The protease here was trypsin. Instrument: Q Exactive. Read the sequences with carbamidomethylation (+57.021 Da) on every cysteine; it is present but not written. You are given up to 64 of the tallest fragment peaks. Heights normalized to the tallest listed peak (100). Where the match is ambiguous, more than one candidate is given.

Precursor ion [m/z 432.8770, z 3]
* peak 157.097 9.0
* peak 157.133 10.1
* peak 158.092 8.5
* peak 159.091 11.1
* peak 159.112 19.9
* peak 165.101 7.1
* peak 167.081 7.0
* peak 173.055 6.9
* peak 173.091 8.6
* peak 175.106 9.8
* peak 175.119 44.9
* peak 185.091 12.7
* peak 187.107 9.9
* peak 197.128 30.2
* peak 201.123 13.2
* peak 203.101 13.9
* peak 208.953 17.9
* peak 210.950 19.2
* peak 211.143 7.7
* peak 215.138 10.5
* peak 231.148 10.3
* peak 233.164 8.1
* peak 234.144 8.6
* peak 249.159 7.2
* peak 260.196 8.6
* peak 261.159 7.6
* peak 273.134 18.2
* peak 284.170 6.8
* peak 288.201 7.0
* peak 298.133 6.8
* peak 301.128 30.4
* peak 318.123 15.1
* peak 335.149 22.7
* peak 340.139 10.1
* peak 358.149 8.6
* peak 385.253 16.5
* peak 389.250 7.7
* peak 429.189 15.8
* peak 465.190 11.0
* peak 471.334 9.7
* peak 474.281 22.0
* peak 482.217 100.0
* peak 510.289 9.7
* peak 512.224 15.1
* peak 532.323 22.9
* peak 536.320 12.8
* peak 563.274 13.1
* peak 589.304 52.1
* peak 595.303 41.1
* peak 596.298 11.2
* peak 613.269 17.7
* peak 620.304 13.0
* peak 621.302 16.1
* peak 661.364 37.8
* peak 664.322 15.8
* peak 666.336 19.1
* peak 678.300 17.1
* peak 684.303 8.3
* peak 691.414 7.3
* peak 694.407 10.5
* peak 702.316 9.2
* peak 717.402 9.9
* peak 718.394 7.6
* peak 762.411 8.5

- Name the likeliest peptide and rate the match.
  HYGATTAIFCR (near certain)

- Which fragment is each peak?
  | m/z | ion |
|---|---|
| 158.09 | y1-NH3+ |
| 175.12 | y1+ |
| 273.13 | a2+ |
| 301.13 | b2+ |
| 318.12 | y2-NH3+ |
| 335.15 | y2+ |
| 340.14 | b3-H2O+ |
| 358.15 | b3+ |
| 429.19 | b4+ |
| 465.19 | y3-NH3+ |
| 482.22 | y3+ |
| 512.22 | b5-H2O+ |
| 595.30 | y4+ |
| 613.27 | b6-H2O+ |
| 666.34 | y5+ |
| 684.30 | b7-H2O+ |
| 702.32 | b7+ |

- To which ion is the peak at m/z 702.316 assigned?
  It is b7+ at m/z 702.316: the first 7 residues (HYGATTA), charge 1+.

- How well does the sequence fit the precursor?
  A theoretical m/z of 432.8766 puts the error at +0.8 ppm.

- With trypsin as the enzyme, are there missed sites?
  There are none.

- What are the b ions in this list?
  b2, b3, b4 and b7.